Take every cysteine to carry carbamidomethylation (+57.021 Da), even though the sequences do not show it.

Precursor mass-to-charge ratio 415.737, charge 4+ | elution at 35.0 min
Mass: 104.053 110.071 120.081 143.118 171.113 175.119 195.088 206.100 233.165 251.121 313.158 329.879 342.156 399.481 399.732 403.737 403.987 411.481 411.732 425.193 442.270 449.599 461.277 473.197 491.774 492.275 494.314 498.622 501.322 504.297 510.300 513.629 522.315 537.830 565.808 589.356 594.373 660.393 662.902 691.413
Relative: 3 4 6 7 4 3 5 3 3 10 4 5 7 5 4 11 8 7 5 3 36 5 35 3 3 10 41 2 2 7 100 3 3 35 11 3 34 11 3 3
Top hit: MFGHLSPVRIPHLR
Reliability: 99%
Theoretical neutral mass: 1658.9191 Da
Neutral mass: 1658.919 Da
Fragment matches:
mz,ion
104.053,immonium M
110.071,immonium H
120.081,immonium F
175.119,y1+
195.088,internal GH
251.121,a2+
329.879,y8+++
342.156,internal FGH
411.481,parent-NH3++++
411.732,parent-NH3++++ iso1
442.270,y11+++
461.277,y12+++
473.197,b4+
494.314,y8++
510.300,y13+++
522.315,y4+
537.830,y9++
594.373,y10++
662.902,y11++
691.413,y12++

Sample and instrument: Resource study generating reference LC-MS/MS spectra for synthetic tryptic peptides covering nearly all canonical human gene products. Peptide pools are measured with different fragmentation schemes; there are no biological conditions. Sample details: run type: standard. Acquired with HCD fragmentation. No biological sample was used; the peptides were synthesised.